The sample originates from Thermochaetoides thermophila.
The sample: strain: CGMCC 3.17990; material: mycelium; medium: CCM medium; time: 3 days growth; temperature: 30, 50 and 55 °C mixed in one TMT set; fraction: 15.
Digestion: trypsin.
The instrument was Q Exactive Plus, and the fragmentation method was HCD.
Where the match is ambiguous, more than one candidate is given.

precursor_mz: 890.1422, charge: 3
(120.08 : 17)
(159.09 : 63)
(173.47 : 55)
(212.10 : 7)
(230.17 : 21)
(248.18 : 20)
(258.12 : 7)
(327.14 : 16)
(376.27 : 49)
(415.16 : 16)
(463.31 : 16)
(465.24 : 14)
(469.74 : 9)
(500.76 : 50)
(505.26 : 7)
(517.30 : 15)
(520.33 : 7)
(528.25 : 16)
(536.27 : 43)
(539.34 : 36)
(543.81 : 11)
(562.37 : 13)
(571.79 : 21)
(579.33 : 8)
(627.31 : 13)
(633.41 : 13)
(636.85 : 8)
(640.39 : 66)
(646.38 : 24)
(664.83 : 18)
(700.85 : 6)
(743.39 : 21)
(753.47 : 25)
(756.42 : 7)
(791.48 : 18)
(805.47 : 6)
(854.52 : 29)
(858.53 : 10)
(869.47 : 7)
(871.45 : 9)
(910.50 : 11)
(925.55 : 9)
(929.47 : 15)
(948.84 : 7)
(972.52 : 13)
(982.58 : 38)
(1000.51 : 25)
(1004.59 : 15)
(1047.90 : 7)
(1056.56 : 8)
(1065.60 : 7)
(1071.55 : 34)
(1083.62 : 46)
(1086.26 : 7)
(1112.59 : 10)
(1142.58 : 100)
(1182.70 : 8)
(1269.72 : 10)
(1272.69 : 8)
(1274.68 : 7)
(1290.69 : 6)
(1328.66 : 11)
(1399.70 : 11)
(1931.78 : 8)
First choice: (tmt)-TWPEWAAAWASVTGATITYK(tmt)
Estimated confidence: firm, 99%
Formula: C121[13C]8H188N26[15N]2O33 | Precursor error: -2.1 ppm | Explained intensity: 53% | Source protein: NmrA-like domain-containing protein (CTHT_0072310, G0SFV9) | Residues: 261-280
Fragment matches: 159.09 (Imm-W), 230.17 (whole tag), 258.12 (internal-WA), 376.27 (y1), 517.30 (b2), 539.34 (y2), 640.39 (y3), 743.39 (b4), 753.47 (y4), 854.52 (y5), 925.55 (y6), 929.47 (b5), 972.52 (a6), 982.58 (y7), 1000.51 (b6), 1065.60 (y8-H2O), 1071.55 (b7), 1083.62 (y8), 1142.58 (b8), 1182.70 (y9), 1269.72 (y10), 1328.66 (b9), 1399.70 (b10)